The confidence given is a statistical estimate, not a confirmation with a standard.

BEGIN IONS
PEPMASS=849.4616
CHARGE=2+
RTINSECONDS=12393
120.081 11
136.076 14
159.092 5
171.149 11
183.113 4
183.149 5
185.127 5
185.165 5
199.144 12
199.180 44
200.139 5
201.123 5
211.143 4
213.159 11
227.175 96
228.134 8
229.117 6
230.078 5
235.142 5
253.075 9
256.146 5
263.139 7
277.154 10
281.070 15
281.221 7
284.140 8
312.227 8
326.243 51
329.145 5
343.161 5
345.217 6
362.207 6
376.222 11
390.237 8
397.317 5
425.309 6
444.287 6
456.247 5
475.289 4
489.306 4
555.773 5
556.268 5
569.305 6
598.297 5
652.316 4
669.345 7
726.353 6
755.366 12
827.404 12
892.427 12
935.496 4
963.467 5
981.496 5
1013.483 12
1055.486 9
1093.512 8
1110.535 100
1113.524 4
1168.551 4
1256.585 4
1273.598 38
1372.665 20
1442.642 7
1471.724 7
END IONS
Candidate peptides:
#1 LLVVYPWTQRFFE, 0.99
Elemental formula: C85H120N18O19 | Mass error: +6.4 ppm | Share of listed intensity explained: 71% | Bond coverage: 8 of 12 | Observed mass: 1696.909 Da
Peak identities: {"immonium F": 120.081, "immonium Y": 136.076, "immonium W": 159.092, "internal-VV-CO": 171.149, "internal-LV-CO": 185.165, "internal-VV": 199.144, "a2": 199.180, "internal-LV": 213.159, "b2": 227.175, "internal-VY-CO": 235.142, "internal-PW-CO": 256.146, "internal-VY": 263.139, "internal-PW": 284.140, "internal-LVV": 312.227, "b3": 326.243, "internal-VVY": 362.207, "a4": 397.317, "b4": 425.309, "internal-LVVY": 475.289, "y8 2+": 555.773, "y4": 598.297, "internal-PWTQR": 669.345, "y5": 726.353, "y6": 827.404, "y7": 1013.483, "y8-NH3": 1093.512, "y8": 1110.535, "y9": 1273.598, "y10": 1372.665, "y11": 1471.724}

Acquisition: The sample is from Homo sapiens. Fragmentation by HCD.